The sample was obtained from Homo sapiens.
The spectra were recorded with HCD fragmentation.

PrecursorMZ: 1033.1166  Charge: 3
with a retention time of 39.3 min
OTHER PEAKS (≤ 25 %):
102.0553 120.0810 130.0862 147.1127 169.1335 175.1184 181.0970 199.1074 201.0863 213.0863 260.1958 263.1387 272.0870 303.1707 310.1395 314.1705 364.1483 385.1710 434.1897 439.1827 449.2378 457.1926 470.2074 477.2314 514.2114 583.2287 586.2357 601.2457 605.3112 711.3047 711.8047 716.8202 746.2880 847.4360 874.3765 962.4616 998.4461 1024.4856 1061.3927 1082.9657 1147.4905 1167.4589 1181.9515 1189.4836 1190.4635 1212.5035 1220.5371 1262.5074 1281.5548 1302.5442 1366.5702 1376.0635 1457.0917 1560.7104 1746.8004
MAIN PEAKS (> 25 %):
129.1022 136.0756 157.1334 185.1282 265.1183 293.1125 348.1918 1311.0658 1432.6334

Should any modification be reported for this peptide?
Yes: carbamidomethylation on C10.

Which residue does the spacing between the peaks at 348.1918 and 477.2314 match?
The separation is 129.0396, consistent with glutamate (E) at residue mass 129.0426.

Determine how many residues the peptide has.
Number of residues: 25.

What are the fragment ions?
y1 at 147.1127; y2 at 260.1958; y5 at 605.3112; y7 at 847.4360; y8 at 962.4616; y10 at 1220.5371; y12 at 1432.6334; y12++ at 716.8202; y13 at 1560.7104; y14 at 1746.8004; y17++ at 1082.9657; y18++ at 1147.4905; y20++ at 1262.5074; y21++ at 1311.0658; y23++ at 1457.0917; b2 at 185.1282; b3 at 348.1918; b4 at 477.2314; b19++ at 1190.4635; y1-H2O at 129.1022; y1-NH3 at 130.0862; y21-NH3++ at 1302.5442; y22-H2O++ at 1366.5702; b19-NH3++ at 1181.9515; a2 at 157.1334; a4 at 449.2378; int PT-H2O at 181.0970; int PT at 199.1074; int PD at 213.0863; int YE-CO at 265.1183; int YE at 293.1125; int EPTE at 457.1926; int PTEEE at 586.2357; Imm-E at 102.0553; Imm-Y at 136.0756

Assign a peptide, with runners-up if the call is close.
AIYEPTEEEC[Carbamidomethyl]EWKPDEEDEISEELK
Assignment confidence: confident
Next best: none in contention